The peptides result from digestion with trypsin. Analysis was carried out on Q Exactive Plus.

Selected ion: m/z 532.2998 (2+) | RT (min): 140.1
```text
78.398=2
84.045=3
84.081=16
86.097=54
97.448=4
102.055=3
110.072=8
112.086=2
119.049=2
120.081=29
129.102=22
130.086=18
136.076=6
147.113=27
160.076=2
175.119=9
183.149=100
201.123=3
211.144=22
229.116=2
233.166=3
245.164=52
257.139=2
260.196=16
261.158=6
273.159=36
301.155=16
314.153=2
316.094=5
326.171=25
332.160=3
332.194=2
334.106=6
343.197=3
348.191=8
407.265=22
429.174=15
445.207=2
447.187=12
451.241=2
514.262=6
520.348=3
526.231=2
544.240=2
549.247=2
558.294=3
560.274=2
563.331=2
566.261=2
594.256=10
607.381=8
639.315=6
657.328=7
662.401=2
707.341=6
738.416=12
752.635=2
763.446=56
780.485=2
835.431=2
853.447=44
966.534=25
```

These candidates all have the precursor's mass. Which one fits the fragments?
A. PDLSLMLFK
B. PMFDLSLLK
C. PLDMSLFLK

The answer is C, PLDMSLFLK. Matched b and y ions stand at 6 for A, 3 for B and 12 for C.

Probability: 90%
Labelled peaks: {"Imm-K-NH3": 84.081, "Imm-L/I": 86.097, "Imm-F": 120.081, "y1-H2O": 129.102, "y1-NH3": 130.086, "y1": 147.113, "a2": 183.149, "internal-SL": 201.123, "b2": 211.144, "internal-LD": 229.116, "internal-LF-CO": 233.166, "y2": 260.196, "internal-LF": 261.158, "internal-MSL-H2O": 314.153, "internal-DMS-H2O": 316.094, "b3": 326.171, "internal-MSL": 332.160, "internal-DMS": 334.106, "internal-SLF": 348.191, "y3": 407.265, "internal-LDMS": 447.187, "y4": 520.348, "b5-H2O": 526.231, "b5": 544.240, "y5": 607.381, "b6-H2O": 639.315, "b6": 657.328, "y6": 738.416, "y7-H2O": 835.431, "y7": 853.447, "y8": 966.534}